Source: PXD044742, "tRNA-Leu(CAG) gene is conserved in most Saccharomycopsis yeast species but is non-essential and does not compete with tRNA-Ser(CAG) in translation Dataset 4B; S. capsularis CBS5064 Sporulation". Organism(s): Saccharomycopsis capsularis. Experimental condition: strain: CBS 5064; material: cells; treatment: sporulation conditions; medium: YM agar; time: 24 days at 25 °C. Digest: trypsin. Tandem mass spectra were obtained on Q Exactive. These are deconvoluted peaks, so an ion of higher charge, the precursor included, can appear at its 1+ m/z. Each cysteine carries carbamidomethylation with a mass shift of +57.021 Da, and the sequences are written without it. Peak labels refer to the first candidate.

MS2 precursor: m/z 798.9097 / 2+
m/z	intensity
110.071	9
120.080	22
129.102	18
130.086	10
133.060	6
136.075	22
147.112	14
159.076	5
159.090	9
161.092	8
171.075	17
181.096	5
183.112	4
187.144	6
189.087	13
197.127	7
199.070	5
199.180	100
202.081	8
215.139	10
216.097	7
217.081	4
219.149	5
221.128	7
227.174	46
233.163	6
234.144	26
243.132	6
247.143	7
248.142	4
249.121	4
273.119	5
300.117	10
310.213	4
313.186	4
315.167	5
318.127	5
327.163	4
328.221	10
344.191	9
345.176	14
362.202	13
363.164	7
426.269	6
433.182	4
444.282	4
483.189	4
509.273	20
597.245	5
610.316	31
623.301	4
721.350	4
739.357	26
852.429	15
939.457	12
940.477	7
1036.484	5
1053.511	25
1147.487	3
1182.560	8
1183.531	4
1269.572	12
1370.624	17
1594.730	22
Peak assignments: nothing assigned
Peptide call: unassigned